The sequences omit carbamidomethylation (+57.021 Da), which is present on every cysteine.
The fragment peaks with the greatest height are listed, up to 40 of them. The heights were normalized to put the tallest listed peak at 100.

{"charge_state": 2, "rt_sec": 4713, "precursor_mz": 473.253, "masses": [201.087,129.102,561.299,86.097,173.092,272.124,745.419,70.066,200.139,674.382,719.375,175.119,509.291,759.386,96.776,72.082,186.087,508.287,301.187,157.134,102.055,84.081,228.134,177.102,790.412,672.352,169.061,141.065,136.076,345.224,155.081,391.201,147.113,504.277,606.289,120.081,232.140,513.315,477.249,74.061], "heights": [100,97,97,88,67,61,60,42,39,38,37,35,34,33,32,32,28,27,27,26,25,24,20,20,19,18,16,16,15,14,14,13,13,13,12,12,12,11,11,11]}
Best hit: AEALGLSER, 99%
Molecular formula: C39H68N12O15; Share of listed intensity explained: 45%; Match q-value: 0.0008
Matched peaks: 86.097 (immonium L/I), 102.055 (immonium E), 173.092 (a2), 175.119 (y1), 201.087 (b2), 272.124 (b3), 504.277 (y4), 561.299 (y5), 674.382 (y6), 745.419 (y7)

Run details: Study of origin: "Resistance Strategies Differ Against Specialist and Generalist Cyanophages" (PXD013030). Experimental condition: organism: Synechococcus; treatment: cyanophage infection. Proteins were cut into peptides with trypsin. Measured on Q Exactive (HCD).